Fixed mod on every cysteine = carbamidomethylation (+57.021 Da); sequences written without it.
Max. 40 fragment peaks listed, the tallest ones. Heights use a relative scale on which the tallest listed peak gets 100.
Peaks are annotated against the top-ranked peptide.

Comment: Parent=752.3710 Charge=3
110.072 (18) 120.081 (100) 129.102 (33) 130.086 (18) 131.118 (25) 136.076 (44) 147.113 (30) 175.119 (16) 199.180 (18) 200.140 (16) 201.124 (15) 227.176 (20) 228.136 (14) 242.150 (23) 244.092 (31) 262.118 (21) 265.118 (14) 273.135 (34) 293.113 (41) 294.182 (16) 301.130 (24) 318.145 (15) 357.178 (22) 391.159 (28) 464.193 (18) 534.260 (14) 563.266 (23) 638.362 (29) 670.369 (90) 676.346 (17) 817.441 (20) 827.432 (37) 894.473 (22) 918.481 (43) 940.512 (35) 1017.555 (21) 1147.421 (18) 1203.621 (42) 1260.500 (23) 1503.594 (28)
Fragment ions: 147.113 (y1), 294.182 (y2), 894.473 (y8), 464.193 (b3), 563.266 (b4), 676.346 (b5), 129.102 (y1-H2O), 130.086 (y1-NH3), 228.136 (internal GGL), 244.092 (internal EGG), 357.178 (internal EGGL), 391.159 (internal FEGG), 110.072 (immonium H), 120.081 (immonium F), 136.076 (immonium Y)
Proposed peptide: YFH(ox)VIVTGPEDSPFEGGLFK
Match confidence: about even, 40%
Alternatives: other (about even, 60%)

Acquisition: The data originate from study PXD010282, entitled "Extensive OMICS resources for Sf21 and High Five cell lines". Species listed for the study: Spodoptera frugiperda and Trichoplusia ni. Sample details: strain: Sf21; material: cells; extract: tryptic peptides, high pH reversed-phase prefractionated; method: MaxQuant Andromeda peak list, HCD FTMS. Cleavage enzyme: trypsin. Charge deconvolution was applied to those fragments whose charge was readable.